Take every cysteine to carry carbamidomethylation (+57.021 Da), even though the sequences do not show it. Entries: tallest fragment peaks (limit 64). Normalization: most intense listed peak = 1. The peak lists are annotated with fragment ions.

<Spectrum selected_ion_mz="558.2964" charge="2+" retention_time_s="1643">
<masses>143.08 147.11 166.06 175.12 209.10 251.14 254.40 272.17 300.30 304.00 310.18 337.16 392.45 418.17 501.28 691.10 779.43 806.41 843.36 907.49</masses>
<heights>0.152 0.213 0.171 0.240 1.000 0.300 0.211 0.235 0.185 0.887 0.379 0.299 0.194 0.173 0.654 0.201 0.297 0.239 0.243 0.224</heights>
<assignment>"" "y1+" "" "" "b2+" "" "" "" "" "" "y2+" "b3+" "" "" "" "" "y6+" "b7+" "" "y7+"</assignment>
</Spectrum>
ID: AHQIIQDYK
Chance of being right: 0.99
Modified residues: none; Precursor mass error: +1.0 ppm; Backbone bonds with an ion: 4 of 8

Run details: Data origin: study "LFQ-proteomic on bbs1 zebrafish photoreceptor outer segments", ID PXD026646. Organism of origin: Danio rerio. Sample conditions: material: photoreceptor outer segments (retina); genotype: bbs1 knockout; time: adult, 5 months; extract: sucrose gradient enriched outer segments. The protease here was trypsin. MS instrument: Q Exactive HF | fragmentation: HCD.